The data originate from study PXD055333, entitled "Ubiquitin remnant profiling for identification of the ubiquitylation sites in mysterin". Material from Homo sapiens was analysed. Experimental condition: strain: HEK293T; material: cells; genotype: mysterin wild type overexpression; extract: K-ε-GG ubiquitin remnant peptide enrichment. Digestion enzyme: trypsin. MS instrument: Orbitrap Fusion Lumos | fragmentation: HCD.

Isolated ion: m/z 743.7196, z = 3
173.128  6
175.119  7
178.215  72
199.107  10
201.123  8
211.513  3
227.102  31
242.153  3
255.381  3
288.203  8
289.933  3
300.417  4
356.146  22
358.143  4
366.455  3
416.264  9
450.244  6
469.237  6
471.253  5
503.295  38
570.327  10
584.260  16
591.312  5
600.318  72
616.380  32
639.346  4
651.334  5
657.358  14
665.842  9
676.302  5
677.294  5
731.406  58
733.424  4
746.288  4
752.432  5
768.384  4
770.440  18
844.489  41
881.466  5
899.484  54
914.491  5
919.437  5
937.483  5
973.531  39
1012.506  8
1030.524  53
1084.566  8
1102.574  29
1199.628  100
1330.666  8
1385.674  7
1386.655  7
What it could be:
1. K(gg)LDVSIEMPEELDISQLR, 0.99
Modified residues: a diglycine remnant of ubiquitin on K1
Formula: C95H161N25O34S
Precursor mass error: +0.5 ppm
Explained intensity: 84%
Taxon: Homo sapiens
Measured neutral mass: 2228.137 Da
Order not shown by the fragments: K1-D3
Peak assignments:
173.128  6 (internal-SI-CO)
175.119  7 (y1)
178.215  72 (n/a)
199.107  10 (internal-PE-CO)
201.123  8 (internal-SI)
211.513  3 (n/a)
227.102  31 (internal-PE)
242.153  3 (n/a)
255.381  3 (n/a)
288.203  8 (y2)
289.933  3 (n/a)
300.417  4 (n/a)
356.146  22 (internal-PEE)
358.143  4 (internal-EMP)
366.455  3 (n/a)
416.264  9 (y3)
450.244  6 (b7^2+)
469.237  6 (n/a)
471.253  5 (b3)
503.295  38 (y4)
570.327  10 (b4)
584.260  16 (internal-PEELD)
591.312  5 (y10-H2O^2+)
600.318  72 (y10^2+)
616.380  32 (y5)
639.346  4 (b5-H2O)
651.334  5 (n/a)
657.358  14 (b5)
665.842  9 (y11^2+)
676.302  5 (n/a)
677.294  5 (n/a)
731.406  58 (y6)
733.424  4 (n/a)
746.288  4 (n/a)
752.432  5 (b6-H2O)
768.384  4 (n/a)
770.440  18 (b6)
844.489  41 (y7)
881.466  5 (b7-H2O)
899.484  54 (b7)
914.491  5 (n/a)
919.437  5 (n/a)
937.483  5 (n/a)
973.531  39 (y8)
1012.506  8 (b8-H2O)
1030.524  53 (b8)
1084.566  8 (y9-H2O)
1102.574  29 (y9)
1199.628  100 (y10)
1330.666  8 (y11)
1385.674  7 (b11)
1386.655  7 (n/a)